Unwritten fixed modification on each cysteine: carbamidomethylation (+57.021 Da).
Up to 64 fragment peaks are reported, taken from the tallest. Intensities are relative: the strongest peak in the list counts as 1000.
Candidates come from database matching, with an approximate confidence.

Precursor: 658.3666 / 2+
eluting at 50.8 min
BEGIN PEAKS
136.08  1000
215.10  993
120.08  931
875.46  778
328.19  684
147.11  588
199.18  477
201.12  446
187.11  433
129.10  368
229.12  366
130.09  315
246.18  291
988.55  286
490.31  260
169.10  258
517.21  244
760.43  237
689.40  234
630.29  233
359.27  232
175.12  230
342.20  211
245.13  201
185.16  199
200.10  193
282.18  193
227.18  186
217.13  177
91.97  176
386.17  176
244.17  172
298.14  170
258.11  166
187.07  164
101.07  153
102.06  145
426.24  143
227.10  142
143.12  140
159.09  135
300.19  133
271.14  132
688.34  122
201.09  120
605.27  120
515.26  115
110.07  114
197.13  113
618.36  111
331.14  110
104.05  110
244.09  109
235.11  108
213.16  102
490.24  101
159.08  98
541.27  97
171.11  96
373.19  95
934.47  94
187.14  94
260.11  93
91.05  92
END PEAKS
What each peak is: y1 = 147.11; y2 = 246.18; y3 = 359.27; y4 = 490.31; y5 = 618.36; y6 = 689.40; y7 = 760.43; y8 = 875.46; y9 = 988.55; b2 = 215.10; b3 = 328.19; y1-H2O = 129.10; y1-NH3 = 130.09; a2 = 187.11; a3 = 300.19; internal DAA = 258.11; internal AAQ = 271.14; internal AQM = 331.14; internal DLL = 342.20; internal QML = 373.19; internal DAAQ = 386.17; Imm-Q = 101.07; Imm-M = 104.05
Candidate: VDLLDAAQMLVK (prob. 0.99)
Calculated mass: 1314.7217 Da; Matched intensity: 45%; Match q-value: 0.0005; Stretches of unproven order: V1-D2

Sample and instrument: The proteins were cleaved with trypsin. Instrument = Q Exactive; fragmentation = HCD.